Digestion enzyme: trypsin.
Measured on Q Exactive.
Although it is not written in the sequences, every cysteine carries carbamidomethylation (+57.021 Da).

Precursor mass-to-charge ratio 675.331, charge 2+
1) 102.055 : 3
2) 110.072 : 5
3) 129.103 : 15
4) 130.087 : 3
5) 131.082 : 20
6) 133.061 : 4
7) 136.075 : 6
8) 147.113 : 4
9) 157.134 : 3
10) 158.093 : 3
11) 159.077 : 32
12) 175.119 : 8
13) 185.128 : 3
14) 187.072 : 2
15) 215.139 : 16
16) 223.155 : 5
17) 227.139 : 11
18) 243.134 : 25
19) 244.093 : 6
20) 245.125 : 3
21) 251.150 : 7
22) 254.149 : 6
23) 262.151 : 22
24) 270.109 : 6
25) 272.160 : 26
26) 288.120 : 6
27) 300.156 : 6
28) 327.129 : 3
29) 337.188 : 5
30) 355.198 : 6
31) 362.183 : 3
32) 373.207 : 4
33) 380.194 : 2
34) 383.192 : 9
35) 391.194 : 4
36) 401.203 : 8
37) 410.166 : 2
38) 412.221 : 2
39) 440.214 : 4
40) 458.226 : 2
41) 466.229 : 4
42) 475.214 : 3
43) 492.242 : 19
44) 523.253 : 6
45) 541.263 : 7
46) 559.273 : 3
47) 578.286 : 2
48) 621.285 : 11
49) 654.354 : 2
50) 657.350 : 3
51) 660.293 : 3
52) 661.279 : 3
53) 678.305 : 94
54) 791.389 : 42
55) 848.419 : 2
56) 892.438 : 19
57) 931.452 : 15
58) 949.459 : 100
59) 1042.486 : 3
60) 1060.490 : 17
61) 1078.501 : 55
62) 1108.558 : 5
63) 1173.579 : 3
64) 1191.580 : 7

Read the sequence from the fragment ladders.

Since the precursor at m/z 675.331 has charge 2+, its neutral mass is 1348.647 Da.

Starting from water plus a proton (19.018), the y series reads from the C-terminus:
y1 175.119: +156.101 = R
y2 262.151: +87.032 = S
y3 391.194: +129.043 = E
y4 492.242: +101.048 = T
y5 621.285: +129.043 = E
y6 678.305: +57.020 = G
y7 791.389: +113.084 = L/I
y8 892.438: +101.049 = T
y9 949.459: +57.021 = G
y10 1078.501: +129.042 = E
y11 1191.580: +113.079 = L/I
Subtract the last y ion from the whole peptide (MH+): 158.07 = possibly A + S, or G + T

In the b series, reading runs from the N-terminus and begins at a proton (1.007):
b2 159.077: +158.070 = possibly A + S, or G + T
b3 272.160: +113.083 = L/I
b4 401.203: +129.043 = E
b5 458.226: +57.023 = G
b6 559.273: +101.047 = T

Together the steps give [gap 158.070]LEGTLGETESR, with each open stretch written as its mass. L = Leu or Ile.

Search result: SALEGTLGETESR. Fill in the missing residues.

SA accounts for the 158.070 gap (calc. 158.069).
The peptide's calculated mass is 1348.647 Da.

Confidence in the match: 99%
Fragment assignments:
- 102.055: imm(E)
- 131.082: a2
- 157.134: internal-AL-28
- 158.093: y1-17
- 159.077: b2
- 175.119: y1
- 185.128: internal-AL
- 187.072: internal-EG
- 215.139: internal-TL
- 243.134: internal-LE
- 245.125: y2-17
- 254.149: b3-18
- 262.151: y2
- 270.109: internal-EGT-18
- 272.160: b3
- 288.120: internal-EGT
- 300.156: internal-LEG
- 373.207: a4
- 383.192: b4-18
- 391.194: y3
- 401.203: b4
- 440.214: b5-18
- 458.226: b5
- 466.229: y9-18^2
- 475.214: y4-17
- 492.242: y4
- 541.263: b6-18
- 559.273: b6
- 621.285: y5
- 660.293: y6-18
- 661.279: y6-17
- 678.305: y6
- 791.389: y7
- 892.438: y8
- 931.452: y9-18
- 949.459: y9
- 1060.490: y10-18
- 1078.501: y10
- 1173.579: y11-18
- 1191.580: y11